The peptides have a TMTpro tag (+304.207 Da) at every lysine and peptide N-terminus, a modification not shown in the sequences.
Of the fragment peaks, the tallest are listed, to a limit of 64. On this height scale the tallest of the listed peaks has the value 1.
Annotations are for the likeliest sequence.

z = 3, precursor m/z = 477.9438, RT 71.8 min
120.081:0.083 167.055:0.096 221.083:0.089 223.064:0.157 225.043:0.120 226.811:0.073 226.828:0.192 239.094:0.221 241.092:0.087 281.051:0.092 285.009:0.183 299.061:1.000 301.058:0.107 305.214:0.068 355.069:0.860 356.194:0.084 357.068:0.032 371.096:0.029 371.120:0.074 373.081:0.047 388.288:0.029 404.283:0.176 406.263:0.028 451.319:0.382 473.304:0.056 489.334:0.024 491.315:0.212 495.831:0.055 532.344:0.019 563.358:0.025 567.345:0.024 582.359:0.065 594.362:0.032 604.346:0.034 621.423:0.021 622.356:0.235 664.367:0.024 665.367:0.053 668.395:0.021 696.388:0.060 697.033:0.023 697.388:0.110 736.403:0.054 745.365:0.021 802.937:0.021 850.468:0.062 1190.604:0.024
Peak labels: y1 +K (451.319) | y2 +M (582.359) | y3 +D (697.388) | b1 +V (404.283) | b2 +S (491.315) | b3 +M (622.356) | b5 +LD (850.468) | b2-18 (473.304) | b3-18 (604.346) | a3 (594.362) | whole tag (305.214)
Candidate: VSMLDMK, 99%
Modified residues: only the fixed ones; Precursor mass error: -1.9 ppm; Intensity explained: 26%; Bond coverage: 6 of 6; Measured neutral mass: 1430.810 Da; Residues whose order the peaks leave open: none

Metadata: Cleavage enzyme: trypsin. The data come from Orbitrap Fusion Lumos.